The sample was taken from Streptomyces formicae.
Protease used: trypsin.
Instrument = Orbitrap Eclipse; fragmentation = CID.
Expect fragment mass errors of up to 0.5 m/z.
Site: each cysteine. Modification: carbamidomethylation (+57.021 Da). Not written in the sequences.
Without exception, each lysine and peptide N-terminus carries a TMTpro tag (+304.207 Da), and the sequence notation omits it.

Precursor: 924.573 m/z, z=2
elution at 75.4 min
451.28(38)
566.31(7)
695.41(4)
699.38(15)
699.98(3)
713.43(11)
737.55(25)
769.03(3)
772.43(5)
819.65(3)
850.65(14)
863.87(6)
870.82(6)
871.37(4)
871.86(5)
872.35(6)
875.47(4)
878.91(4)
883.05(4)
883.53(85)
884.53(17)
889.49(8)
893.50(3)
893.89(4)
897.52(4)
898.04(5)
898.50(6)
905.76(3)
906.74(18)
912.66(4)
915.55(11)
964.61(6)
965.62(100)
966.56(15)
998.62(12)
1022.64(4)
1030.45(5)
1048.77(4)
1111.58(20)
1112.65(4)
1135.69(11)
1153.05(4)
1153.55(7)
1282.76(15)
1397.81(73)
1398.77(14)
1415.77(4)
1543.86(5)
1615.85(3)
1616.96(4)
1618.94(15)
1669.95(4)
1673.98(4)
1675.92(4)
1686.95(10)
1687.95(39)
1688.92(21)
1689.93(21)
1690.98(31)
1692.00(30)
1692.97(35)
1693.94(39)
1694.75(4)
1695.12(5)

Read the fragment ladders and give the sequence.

Precursor (2+) at m/z 924.573: neutral mass 1847.131 Da.

y ladder (C-terminus first), start = water + proton (19.018):
y1 451.28: +432.26 = K(+304.21)
y2 566.31: +115.03 = D
y3 713.43: +147.12 = F
y5 883.53: +170.10 = a gap that fits A + V, or G + L/I (order open)
y6 998.62: +115.09 = D
y7 1111.58: +112.96 = L/I
Whole peptide (MH+) minus the last y ion: 736.56 = K(+304.21) with the terminal +304.21

b ions in order from the N-terminus, measured from a proton (1.007):
b1 737.55: +736.54 = K(+304.21) with the terminal +304.21
b2 850.65: +113.10 = L/I
b3 965.62: +114.97 = D
b4 1022.64: +57.02 = G
b5 1135.69: +113.05 = L/I
b6 1282.76: +147.07 = F
b7 1397.81: +115.05 = D
Whole peptide (MH+, less water) minus the last b ion: 432.32 = K(+304.21)

Match: KIDGLFDK, calculated mass 1847.134 Da. The ladders do not distinguish L from I.

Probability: 99%
Peak annotations: 451.28 y(1) | 566.31 y(2) | 713.43 y(3) | 883.53 y(5) | 998.62 y(6) | 1111.58 y(7) | 737.55 b(1) | 850.65 b(2) | 965.62 b(3) | 1022.64 b(4) | 1135.69 b(5) | 1282.76 b(6) | 1397.81 b(7) | 699.38 b(7)^2+ | 695.41 y(3)-H2O | 915.55 parent-H2O^2+ | 884.53 y(5) iso1 | 966.56 b(3) iso1 | 1112.65 y(7) iso1 | 1398.77 b(7) iso1